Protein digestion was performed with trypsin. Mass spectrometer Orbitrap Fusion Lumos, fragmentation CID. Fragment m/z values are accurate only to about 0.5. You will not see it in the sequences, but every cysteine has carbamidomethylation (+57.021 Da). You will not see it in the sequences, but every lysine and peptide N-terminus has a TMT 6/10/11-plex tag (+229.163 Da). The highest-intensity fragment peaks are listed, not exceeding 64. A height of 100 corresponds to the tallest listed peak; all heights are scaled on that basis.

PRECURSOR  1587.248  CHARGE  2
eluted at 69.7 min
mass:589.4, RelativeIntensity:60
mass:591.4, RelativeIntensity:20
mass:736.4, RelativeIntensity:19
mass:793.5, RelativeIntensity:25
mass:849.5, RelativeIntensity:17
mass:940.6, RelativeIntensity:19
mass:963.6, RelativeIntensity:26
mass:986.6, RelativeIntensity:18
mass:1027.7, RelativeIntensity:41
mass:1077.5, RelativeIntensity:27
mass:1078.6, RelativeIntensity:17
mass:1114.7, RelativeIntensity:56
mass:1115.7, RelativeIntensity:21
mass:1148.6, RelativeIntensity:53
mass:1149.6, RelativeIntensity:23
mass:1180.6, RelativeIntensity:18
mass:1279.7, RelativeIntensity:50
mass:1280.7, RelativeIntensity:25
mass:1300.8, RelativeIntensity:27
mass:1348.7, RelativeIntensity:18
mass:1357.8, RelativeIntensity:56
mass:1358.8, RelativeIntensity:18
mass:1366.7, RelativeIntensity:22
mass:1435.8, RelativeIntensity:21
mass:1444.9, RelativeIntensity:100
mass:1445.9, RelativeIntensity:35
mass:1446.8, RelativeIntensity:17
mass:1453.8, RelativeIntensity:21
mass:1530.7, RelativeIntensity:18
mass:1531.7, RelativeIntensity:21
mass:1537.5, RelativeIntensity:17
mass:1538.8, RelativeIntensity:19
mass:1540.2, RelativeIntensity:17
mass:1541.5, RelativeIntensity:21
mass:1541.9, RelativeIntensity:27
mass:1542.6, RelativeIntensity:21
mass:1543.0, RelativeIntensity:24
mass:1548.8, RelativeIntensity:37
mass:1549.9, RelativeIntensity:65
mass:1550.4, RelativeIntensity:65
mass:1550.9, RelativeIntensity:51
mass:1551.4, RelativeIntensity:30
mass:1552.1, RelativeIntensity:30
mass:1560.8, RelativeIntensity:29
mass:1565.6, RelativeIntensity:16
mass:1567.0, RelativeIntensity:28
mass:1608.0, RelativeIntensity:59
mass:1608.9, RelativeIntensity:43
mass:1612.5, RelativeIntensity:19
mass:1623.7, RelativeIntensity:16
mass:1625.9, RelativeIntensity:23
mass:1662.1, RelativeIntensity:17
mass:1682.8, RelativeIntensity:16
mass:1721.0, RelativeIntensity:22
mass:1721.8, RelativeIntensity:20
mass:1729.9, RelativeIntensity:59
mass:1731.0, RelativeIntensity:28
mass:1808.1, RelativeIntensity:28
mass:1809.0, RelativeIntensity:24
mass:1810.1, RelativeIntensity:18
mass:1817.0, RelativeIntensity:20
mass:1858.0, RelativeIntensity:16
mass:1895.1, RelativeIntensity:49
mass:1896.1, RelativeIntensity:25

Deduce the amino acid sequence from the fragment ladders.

A neutral mass of 3172.481 Da follows from the precursor at m/z 1587.248 with charge 2+.

y series, C-terminal residue first, counted from water plus a proton (19.018):
y? 591.4: +572.4 = unidentified residues
y? 793.5: +202.1 = maybe A + M, or D + S, or T + T; order not shown
y? 940.6: +147.1 = F
y? 1027.7: +87.1 = S
y? 1114.7: +87.0 = S
y? 1300.8: +186.1 = W
y? 1357.8: +57.0 = G
y? 1444.9: +87.1 = S
y? 1608.0: +163.1 = Y
y? 1721.0: +113.0 = L/I
y? 1808.1: +87.1 = S
y? 1895.1: +87.0 = S
The whole peptide (MH+) lies 1278.4 above the last y ion, matching unidentified residues

From the N-terminus, the b series, with one proton (1.007) as its origin:
b? 589.4: +588.4 = unidentified residues
b? 736.4: +147.0 = F
b? 849.5: +113.1 = L/I
b? 963.6: +114.1 = N
b? 1077.5: +113.9 = N
b? 1148.6: +71.1 = A
b? 1279.7: +131.1 = M
b? 1366.7: +87.0 = S
b? 1453.8: +87.1 = S
b? 1567.0: +113.2 = L/I
b? 1729.9: +162.9 = Y
b? 1817.0: +87.1 = S

Sequence with mass gaps: [588.4]FLNNAMSSLYSGWSSF[202.1][572.4]. Read L as L or I.

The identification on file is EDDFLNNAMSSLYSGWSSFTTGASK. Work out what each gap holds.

- (+229.16)-EDD: calculated 588.259, observed 588.4
- TT: calculated 202.095, observed 202.1
- GASK(+229.16): calculated 572.349, observed 572.4
Whole peptide: calculated 3172.506 Da, measured 3172.481.

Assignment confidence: 0.99
Peak labels: b3 (589.4) | y4 (591.4) | b4 (736.4) | y6 (793.5) | b5 (849.5) | y7 (940.6) | b6 (963.6) | y8 (1027.7) | b7 (1077.5) | b7 13C (1078.6) | y9 (1114.7) | y9 13C (1115.7) | b8 (1148.6) | b8 13C (1149.6) | b9 (1279.7) | b9 13C (1280.7) | y10 (1300.8) | b10-H2O (1348.7) | y11 (1357.8) | y11 13C (1358.8) | b10 (1366.7) | b11-H2O (1435.8) | y12 (1444.9) | y12 13C (1445.9) | b11 (1453.8) | a12 (1538.8) | b12-H2O (1548.8) | b12-NH3 (1549.9) | b12 (1567.0) | y13 (1608.0) | y13 13C (1608.9) | y14 (1721.0) | b13 (1729.9) | b13 13C (1731.0) | y15 (1808.1) | y15 13C (1809.0) | b14 (1817.0) | y16 (1895.1) | y16 13C (1896.1)